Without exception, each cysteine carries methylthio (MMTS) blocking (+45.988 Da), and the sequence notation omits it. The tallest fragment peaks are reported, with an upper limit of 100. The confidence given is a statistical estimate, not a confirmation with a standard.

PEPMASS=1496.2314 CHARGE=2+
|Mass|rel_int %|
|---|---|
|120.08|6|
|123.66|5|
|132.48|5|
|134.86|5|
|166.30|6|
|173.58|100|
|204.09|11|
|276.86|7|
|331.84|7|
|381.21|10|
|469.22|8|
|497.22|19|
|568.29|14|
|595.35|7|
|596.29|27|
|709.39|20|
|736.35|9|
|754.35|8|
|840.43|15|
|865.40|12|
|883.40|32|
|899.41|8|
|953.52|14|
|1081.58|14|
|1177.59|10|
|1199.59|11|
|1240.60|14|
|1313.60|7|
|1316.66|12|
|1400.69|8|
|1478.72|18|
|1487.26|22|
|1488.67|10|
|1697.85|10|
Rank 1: LMDHVGTEPSMKEDQVIQLMNTIFSK
Estimated confidence: probable
PTMs: none
Formula: C129H211N33O42S3
Intensity explained: 50%
Cleavages seen: 12 of 25
Source protein: Dolichyl-diphosphooligosaccharide--protein glycosyltransferase subunit 2 (Rpn2, Q9DBG6)
Location: 218-243
Taxon: Mus musculus
Stretches of unproven order: L1-D3, G6-T7, P9-V16, T22-I23, F24-K26
Peaks accounted for: [(120.08, "immonium F"), (381.21, "y3"), (469.22, "a4"), (497.22, "b4"), (568.29, "a5"), (595.35, "y5"), (596.29, "b5"), (709.39, "y6"), (736.35, "b7-H2O"), (754.35, "b7"), (840.43, "y7"), (865.40, "b8-H2O"), (883.40, "b8"), (899.41, "b16++"), (953.52, "y8"), (1081.58, "y9"), (1240.60, "b22-H2O++"), (1316.66, "y23++")]

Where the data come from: Sample from Mus musculus. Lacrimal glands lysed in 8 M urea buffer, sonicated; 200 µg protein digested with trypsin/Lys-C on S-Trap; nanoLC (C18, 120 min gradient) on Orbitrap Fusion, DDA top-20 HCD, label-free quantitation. Sample conditions: material: lacrimal gland; strain: BALB/c; health: healthy control; time: 38 weeks of age; extract: urea lysate, S-Trap tryptic digest. The enzyme used for digestion was trypsin. The fragmentation method was HCD, and the measurements were made on Orbitrap Fusion ETD.